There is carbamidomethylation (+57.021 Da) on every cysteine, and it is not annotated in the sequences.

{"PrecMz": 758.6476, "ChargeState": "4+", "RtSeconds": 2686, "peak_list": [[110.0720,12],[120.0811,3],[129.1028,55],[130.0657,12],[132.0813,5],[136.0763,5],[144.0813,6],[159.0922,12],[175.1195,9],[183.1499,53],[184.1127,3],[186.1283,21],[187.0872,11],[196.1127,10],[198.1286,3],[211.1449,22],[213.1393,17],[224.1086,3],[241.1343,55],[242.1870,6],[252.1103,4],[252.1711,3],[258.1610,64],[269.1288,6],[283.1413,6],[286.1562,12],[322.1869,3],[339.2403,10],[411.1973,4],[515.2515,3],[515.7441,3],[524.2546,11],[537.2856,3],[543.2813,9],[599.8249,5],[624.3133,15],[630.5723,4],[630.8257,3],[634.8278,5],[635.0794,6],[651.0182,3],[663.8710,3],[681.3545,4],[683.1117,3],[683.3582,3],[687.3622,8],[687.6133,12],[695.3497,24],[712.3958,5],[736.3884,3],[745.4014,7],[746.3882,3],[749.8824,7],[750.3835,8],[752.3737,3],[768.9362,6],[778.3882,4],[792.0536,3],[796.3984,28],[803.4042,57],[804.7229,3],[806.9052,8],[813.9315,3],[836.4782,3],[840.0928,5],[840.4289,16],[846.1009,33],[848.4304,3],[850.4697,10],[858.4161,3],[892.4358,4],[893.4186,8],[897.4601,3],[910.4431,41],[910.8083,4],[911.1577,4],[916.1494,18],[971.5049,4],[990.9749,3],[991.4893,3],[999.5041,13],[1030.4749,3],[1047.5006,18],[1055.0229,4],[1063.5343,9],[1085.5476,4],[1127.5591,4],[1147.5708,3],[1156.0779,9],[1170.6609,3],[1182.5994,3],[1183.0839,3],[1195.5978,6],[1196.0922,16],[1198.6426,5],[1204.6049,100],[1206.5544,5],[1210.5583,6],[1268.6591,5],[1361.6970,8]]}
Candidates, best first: {"WVPIKPGQQGFSRINIYHNTASNTFR": 0.99}
Modifications: none; Elemental formula: C138H207N41O37; Monoisotopic mass: 3030.5577 Da; Precursor mass error: +1.2 ppm; Intensity explained: 63%; From protein: Ena/VASP-like protein (EVL, Q9UI08); Protein positions: 23-48; Organism: Homo sapiens; Order not fixed by the main ion series: W1-V2, P3-I4, G10-F11, S12-I16, N23-T24
Marked peaks: y21++ (1204.60); a2 (258.16); y21+++ (803.40); internal-PI-CO (183.15); y8 (910.44); y22+++ (846.10); y7 (796.40); y6 (695.35); internal-PI (211.14); y24+++ (916.15); y9 (1047.50); y21-NH3++ (1196.09); y5 (624.31); y17++ (999.50); b2 (286.16); Imm-H (110.07); Imm-W (159.09); y24++++ isotope (687.61); y9++ (524.25); internal-PIK (339.24); y18++ (1063.53); y20++ (1156.08); y1 (175.12); y24++++ (687.36); y8-NH3 (893.42); internal-IK (242.19); internal-PGQ (283.14); y10 (1210.56); y21-H2O++ (1195.60); Imm-Y (136.08); y22++ (1268.66); internal-HN (252.11); y18-NH3++ (1055.02); y8-H2O (892.44); y7-H2O (778.39); y19++ (1127.56); internal-PGQQ (411.20); y9-NH3++ (515.74); y4 (537.29); y9-NH3 (1030.47); y9-H2O++ (515.25); y15++ (897.46); y2 (322.19); Imm-F (120.08); y20-NH3++ (1147.57)

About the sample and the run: Taxon: Homo sapiens. enzyme=trypsin. Dissociation method: HCD.